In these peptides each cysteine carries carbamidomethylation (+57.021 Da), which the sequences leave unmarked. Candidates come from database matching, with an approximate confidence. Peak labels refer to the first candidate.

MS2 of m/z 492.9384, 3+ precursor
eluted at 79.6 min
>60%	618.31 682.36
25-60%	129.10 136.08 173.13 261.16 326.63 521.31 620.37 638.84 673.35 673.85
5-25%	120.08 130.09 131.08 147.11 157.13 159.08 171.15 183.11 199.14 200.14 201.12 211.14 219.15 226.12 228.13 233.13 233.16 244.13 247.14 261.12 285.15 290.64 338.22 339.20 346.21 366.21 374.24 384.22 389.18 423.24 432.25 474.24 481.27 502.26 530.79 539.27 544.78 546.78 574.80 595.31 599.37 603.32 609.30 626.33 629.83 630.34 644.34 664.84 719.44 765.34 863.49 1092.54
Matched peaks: no ion series assigned
Likeliest peptide: none found

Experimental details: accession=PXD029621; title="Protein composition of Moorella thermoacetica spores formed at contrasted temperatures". Biological source: Moorella thermoacetica ATCC 39073. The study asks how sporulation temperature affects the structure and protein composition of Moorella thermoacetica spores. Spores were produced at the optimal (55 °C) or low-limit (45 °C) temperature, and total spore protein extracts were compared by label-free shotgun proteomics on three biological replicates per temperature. Spores lysed by bead beating, proteins given a short SDS-PAGE migration and in-gel trypsin digestion; nanoLC C18 75-min gradient on a Q Exactive Plus, data-dependent HCD, label-free spectral counting. Proteins were proteolysed with trypsin. Instrument and fragmentation method: Exactive Plus, HCD.